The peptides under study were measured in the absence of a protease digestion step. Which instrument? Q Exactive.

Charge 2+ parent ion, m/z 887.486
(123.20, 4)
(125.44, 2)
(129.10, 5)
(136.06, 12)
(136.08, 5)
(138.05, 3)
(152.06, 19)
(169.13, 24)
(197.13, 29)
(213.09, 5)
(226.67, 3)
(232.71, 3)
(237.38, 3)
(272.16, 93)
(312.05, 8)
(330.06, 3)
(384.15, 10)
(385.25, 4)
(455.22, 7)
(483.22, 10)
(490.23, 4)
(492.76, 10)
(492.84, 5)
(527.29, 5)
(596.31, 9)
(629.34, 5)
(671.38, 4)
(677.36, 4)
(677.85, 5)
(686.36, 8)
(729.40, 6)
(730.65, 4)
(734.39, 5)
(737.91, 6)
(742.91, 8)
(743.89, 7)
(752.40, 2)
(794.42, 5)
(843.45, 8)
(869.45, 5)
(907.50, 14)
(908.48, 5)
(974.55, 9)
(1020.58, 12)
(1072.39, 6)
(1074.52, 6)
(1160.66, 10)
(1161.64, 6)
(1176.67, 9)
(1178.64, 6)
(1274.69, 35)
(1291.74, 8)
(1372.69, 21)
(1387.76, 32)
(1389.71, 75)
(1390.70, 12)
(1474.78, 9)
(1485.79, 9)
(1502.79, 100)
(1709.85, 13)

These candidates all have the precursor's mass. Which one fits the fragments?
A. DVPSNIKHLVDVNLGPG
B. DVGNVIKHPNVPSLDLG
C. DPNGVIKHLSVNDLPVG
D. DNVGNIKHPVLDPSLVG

C, that is, DPNGVIKHLSVNDLPVG. Matched b and y ion counts: 0 for A, 0 for B, 13 for C and 2 for D.

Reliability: 99%
Peak identities: b14 at 1502.79 | y3 at 272.16 | b13 at 1389.71 | b12 at 1274.69 | int. PV at 197.13 | int. PV-CO at 169.13 | b13-NH3 at 1372.69 | b5 at 483.22 | b4 at 384.15 | b11 at 1160.66 | b14-NH3 at 1485.79 | b6 at 596.31 | b9 at 974.55 | y12 at 1291.74 | b14-H2O++ at 742.91 | b8-H2O at 843.45 | b13-H2O++ at 686.36 | a5 at 455.22 | y11 at 1178.64 | y11-NH3 at 1161.64 | b2 at 213.09 | b12-NH3++ at 629.34 | y4 at 385.25